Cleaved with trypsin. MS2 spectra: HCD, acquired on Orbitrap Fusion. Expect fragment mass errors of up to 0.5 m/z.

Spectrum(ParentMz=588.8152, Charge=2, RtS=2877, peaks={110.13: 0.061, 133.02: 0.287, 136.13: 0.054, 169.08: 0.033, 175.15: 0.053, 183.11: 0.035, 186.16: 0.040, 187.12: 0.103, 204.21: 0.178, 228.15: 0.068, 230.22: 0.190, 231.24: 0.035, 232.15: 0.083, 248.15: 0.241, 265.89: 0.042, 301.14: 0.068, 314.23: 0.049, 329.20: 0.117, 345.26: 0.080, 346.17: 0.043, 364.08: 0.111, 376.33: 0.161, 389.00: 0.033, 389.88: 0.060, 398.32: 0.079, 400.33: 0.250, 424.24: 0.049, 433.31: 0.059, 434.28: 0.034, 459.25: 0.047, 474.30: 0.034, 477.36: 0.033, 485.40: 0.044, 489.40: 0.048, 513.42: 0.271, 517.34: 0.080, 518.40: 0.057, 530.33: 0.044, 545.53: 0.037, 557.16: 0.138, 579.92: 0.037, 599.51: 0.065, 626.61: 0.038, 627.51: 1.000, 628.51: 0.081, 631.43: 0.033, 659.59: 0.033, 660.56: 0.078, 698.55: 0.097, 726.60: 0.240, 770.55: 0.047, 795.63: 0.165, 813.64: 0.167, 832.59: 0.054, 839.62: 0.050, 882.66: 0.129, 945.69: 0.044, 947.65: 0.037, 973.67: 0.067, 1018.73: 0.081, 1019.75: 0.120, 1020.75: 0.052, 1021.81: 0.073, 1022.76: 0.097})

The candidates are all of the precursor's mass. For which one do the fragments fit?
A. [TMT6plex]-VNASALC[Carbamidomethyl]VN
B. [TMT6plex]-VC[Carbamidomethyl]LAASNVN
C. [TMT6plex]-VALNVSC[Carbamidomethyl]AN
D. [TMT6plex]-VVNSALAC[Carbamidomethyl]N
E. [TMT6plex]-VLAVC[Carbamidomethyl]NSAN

Choose C, [TMT6plex]-VALNVSC[Carbamidomethyl]AN.

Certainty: very strong
What each peak is:
mz,ion
133.02,y1
186.16,y2-H2O
187.12,y2-NH3
204.21,y2
329.20,b1
364.08,y3
400.33,b2
433.31,y4-H2O
485.40,a3
513.42,b3
579.92,prec-H2O++
599.51,a4
627.51,b4
628.51,b4 isotope
698.55,a5
726.60,b5
795.63,b6-H2O
813.64,b6
973.67,b7